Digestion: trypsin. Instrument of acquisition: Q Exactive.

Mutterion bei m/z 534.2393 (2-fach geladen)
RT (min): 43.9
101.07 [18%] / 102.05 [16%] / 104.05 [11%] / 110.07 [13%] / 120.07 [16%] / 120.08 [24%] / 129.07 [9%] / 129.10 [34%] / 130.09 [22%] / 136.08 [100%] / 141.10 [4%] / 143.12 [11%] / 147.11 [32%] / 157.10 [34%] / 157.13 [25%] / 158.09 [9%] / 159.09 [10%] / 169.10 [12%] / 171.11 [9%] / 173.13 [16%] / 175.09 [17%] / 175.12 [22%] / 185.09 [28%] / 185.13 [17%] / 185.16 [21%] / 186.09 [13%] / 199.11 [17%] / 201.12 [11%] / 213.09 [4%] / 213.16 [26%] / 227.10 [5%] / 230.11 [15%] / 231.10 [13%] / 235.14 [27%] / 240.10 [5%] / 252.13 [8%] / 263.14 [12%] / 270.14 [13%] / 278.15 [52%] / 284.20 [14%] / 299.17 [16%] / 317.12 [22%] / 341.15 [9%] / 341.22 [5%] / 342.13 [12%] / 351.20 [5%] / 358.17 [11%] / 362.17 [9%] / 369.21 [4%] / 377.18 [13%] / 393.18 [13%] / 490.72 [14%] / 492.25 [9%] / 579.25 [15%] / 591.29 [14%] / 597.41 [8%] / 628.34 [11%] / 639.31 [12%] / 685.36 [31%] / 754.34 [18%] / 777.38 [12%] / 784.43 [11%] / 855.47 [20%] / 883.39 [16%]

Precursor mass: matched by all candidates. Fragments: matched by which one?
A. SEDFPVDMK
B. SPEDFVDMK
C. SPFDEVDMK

Selected: B, SPEDFVDMK.

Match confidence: confident, 99%
Peak annotations: y1 147.11; y2 278.15; y3 393.18; y4 492.25; y5 639.31; y6 754.34; y7 883.39; y8 2+ 490.72; b2 185.09; y1-H2O 129.10; y1-NH3 130.09; a2 157.10; PED internal 342.13; DFV internal 362.17; imm. E 102.05; imm. M 104.05; imm. F 120.08